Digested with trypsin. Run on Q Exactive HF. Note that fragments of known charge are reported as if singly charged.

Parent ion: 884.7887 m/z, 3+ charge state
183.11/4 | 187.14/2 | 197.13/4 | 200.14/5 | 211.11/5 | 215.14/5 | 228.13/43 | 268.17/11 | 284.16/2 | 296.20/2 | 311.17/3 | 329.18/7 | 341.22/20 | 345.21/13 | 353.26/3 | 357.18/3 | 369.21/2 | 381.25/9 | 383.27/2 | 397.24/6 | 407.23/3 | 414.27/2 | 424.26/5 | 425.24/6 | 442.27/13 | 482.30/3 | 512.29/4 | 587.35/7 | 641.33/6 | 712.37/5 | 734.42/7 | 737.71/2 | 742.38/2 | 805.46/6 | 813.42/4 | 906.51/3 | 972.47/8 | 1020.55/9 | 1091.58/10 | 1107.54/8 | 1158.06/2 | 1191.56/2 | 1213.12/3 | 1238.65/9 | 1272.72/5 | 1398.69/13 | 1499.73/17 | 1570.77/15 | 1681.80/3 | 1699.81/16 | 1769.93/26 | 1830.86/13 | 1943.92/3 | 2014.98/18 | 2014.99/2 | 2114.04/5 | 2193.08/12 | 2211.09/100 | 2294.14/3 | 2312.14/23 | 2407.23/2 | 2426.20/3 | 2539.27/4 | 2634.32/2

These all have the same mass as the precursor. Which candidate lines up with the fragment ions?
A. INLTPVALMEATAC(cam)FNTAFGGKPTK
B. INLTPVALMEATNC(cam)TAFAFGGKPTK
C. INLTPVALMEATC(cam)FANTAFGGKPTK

Pick C, INLTPVALMEATC(cam)FANTAFGGKPTK. Totals of matched b and y ions: 22 for A, 21 for B and 24 for C.

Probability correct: 99%
Assigned peaks: 2211.09 is y21 | 228.13 is b2 | 2312.14 is y22 | 341.22 is b3 | 2014.98 is y19 | 1499.73 is y14 | 1699.81 is y16 | 1570.77 is y15 | 345.21 is y3 | 1398.69 is y13 | 442.27 is b4 | 1830.86 is y17 | 2193.08 is y21-H2O | 268.17 is int(PVA) | 1091.58 is y11 | 381.25 is int(PVAL) | 1238.65 is y12 | 1020.55 is y10 | 972.47 is y18^2+ | 587.35 is y6 | 734.42 is y7 | 329.18 is int(NLT) | 641.33 is int(PVALME) | 425.24 is b4-NH3 | 805.46 is y8 | 424.26 is b4-H2O | 215.14 is int(LT) | 2114.04 is y20 | 211.11 is b2-NH3 | 200.14 is a2 | 197.13 is int(PV) | 512.29 is int(PVALM) | 2539.27 is y24 | 906.51 is y9 | 311.17 is int(NLT-H2O) | 1213.12 is y23^2+ | 1943.92 is y18 | 2294.14 is y22-H2O | 1681.80 is y16-H2O | 2407.23 is y23-H2O | 414.27 is a4 | 369.21 is int(TPVA) | 187.14 is int(LT-CO)